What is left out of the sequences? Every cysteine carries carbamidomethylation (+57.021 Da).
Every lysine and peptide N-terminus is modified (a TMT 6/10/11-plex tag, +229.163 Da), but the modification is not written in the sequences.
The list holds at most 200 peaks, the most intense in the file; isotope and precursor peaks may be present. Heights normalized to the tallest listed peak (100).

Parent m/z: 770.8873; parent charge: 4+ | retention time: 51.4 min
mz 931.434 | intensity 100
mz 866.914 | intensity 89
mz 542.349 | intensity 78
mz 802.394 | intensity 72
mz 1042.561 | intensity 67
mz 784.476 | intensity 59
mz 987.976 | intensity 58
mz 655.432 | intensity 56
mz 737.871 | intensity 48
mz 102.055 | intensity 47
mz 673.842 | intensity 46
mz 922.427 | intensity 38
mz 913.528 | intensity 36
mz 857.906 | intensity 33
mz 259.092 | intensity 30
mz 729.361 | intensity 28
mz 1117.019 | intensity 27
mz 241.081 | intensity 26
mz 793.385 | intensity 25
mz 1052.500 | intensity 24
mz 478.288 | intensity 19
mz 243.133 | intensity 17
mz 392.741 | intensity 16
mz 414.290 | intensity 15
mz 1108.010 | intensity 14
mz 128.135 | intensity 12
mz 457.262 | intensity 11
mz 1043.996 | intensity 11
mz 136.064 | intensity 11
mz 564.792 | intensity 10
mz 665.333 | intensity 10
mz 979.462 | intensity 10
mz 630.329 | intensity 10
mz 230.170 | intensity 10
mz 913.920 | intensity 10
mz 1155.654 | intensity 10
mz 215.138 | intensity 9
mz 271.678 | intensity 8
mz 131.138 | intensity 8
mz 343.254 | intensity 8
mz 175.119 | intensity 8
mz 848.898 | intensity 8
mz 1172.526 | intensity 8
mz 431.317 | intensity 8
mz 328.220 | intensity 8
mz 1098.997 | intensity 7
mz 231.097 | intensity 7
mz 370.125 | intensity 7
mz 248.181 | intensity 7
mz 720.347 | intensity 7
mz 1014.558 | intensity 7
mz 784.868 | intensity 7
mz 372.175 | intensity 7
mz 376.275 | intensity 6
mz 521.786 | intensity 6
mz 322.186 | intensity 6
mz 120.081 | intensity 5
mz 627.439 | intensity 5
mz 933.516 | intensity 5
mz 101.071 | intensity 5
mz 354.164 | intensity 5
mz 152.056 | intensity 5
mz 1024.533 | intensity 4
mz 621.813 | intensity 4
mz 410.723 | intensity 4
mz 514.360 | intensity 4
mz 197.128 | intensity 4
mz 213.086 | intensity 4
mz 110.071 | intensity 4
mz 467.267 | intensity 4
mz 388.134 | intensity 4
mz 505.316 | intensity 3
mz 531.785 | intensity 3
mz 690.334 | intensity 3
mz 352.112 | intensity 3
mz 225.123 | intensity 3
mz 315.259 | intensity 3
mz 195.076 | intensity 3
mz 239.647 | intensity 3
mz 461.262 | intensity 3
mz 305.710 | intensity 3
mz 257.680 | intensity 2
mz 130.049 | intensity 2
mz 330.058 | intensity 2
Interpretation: IAQLEEELEEEQSNM(+15.99)ELLNDRFR
Posterior probability: 0.99
Modifications: oxidation on M15
Molecular formula: C127[13C]4H211N34[15N]O48S
Calculated mass: 3079.4971 Da
Precursor error: +7.5 ppm
From protein: Myosin-10 (MYH10, P35580)
Location: 1738-1760
Taxon: Homo sapiens
Order not fixed by the main ion series: E9-M15, L18-D20
Fragment annotation: 175.12 [y1]; 322.19 [y2]; 478.29 [y3]; 239.65 [y3++]; 410.72 [y6++]; 933.52 [y7]; 467.27 [y7++]; 531.79 [y8++]; 343.25 [b1]; 414.29 [b2]; 542.35 [b3]; 655.43 [b4]; 784.48 [b5]; 1042.56 [b7]; 1155.65 [b8]; 461.26 [y3-NH3]; 690.33 [y5-NH3]; 315.26 [a1]; 514.36 [a3]; 627.44 [a4]; 354.16 [internal LEE-H2O]; 370.13 [internal EEE-H2O]; 372.18 [internal LEE]; 388.13 [internal EEE]; 101.07 [immonium Q]; 102.06 [immonium E]; 120.08 [immonium F]; 230.17 [cleaved tag]; 128.14 [reporter]; 131.14 [reporter]

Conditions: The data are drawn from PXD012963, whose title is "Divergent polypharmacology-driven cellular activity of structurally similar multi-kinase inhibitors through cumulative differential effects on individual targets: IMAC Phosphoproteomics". Sample species: Homo sapiens. The study compares two structurally related multi-kinase inhibitors, foretinib and cabozantinib, in lung cancer cells to explain their different anticancer activity. This dataset holds IMAC phosphoproteomics of H1155 cells treated with either drug or DMSO in duplicate, with all six samples combined in one TMT 6-plex pool and split into fractions. Sample conditions: strain: NCI-H1155; material: cells; health: lung cancer cell line; dose: 1 µM; time: 3 h; extract: IMAC phosphopeptide enrichment; tmt channels: DMSO vehicle, foretinib, cabozantinib (duplicates each). Cleaved with trypsin. For these measurements the instrument was Q Exactive.